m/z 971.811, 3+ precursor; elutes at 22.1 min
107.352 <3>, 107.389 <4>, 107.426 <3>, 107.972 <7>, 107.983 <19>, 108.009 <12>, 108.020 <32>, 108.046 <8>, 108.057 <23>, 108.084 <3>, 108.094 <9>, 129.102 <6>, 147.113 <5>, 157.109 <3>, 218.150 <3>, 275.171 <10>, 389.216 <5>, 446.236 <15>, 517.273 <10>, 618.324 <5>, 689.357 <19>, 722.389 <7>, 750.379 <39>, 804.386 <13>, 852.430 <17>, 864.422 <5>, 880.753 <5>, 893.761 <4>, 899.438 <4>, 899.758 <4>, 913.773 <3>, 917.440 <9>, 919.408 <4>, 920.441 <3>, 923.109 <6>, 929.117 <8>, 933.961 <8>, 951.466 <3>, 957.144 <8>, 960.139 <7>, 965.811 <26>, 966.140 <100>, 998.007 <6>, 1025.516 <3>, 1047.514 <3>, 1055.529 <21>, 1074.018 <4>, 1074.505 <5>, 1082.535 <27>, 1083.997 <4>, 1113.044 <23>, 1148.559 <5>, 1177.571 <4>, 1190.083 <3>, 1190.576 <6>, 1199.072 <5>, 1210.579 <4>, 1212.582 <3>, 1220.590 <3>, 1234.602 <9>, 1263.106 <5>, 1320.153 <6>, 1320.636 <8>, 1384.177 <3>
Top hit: RLYTTDNPNVLRMEYKDDATAGNGAK
Estimated confidence: secure, 99%
Theoretical neutral mass: 2912.4087 Da | Matched intensity: 67% | Backbone bonds with an ion: 16 of 25 | Organism: Akkermansia muciniphila
Fragment matches:
147.113: y1
218.150: y2
275.171: y3
389.216: y4
446.236: y5
517.273: y6
618.324: y7
689.357: y8
804.386: y9
919.408: y10
1047.514: y11
1210.579: y12
1025.516: y19^2
1082.535: y20^2
1190.576: y22^2
750.379: b6
864.422: b7
722.389: b12^2
852.430: b14^2
933.961: b15^2
998.007: b16^2
1055.529: b17^2
1113.044: b18^2
1148.559: b19^2
1199.072: b20^2
1234.602: b21^2
1263.106: b22^2
1320.153: b23^2
1384.177: b25^2
129.102: y1-18
1074.018: y20-17^2
1190.083: b20-18^2
965.811: precursor-18^3
966.140: precursor-17^3

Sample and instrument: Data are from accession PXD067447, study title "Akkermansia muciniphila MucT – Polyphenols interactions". Species: Akkermansia muciniphila ATCC BAA-835. Sample details: strain: MucT (ATCC BAA-835); material: cells; medium: basal medium; treatment: vehicle control; time: 21 h. Digestion enzyme: trypsin. MS/MS on Orbitrap Exploris 480, fragmentation by HCD.